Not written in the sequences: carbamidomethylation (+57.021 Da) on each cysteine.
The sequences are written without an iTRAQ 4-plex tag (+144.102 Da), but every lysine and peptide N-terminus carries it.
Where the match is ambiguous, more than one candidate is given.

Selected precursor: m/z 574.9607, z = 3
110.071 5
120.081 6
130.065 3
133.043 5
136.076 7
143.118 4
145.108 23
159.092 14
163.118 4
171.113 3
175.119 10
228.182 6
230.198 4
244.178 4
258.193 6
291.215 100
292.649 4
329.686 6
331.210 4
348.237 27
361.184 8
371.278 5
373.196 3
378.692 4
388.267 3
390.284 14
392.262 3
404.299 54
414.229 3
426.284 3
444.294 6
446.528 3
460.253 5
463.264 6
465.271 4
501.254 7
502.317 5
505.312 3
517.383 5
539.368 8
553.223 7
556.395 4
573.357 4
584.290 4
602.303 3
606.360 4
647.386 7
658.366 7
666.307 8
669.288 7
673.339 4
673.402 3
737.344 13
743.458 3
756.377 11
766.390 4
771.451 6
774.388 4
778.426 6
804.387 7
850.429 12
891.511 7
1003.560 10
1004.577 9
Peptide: GGNQTATVIALCSMR
Est. probability: 99%
Chemical formula: C67[13C]3H123N22[15N]O23S2
Calculated mass: 1721.8675 Da
Precursor error: -4.2 ppm
Cleavages seen: 10 of 14
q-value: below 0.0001
From protein: Outer dynein arm-docking complex subunit 2 (Odad2, B2RY50)
Protein positions: 456-470
Protein's organism: Mus musculus
Observed mass: 1721.860 Da
Peak assignments:
m/z 133.043: imm C(cam)
m/z 145.108: tag ion
m/z 175.119: y1+
m/z 373.196: b3+
m/z 501.254: b4+
m/z 553.223: y4+
m/z 584.290: b5-H2O+
m/z 602.303: b5+
m/z 666.307: y5+
m/z 673.339: b6+
m/z 737.344: y6+
m/z 756.377: b7-H2O+
m/z 774.388: b7+
m/z 850.429: y7+

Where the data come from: Taxon: Mus musculus. Sample details: material: sperm; itraq mix: Cmtm4 knockout and wild type. The digest was prepared with trypsin. For these measurements the instrument was Q Exactive.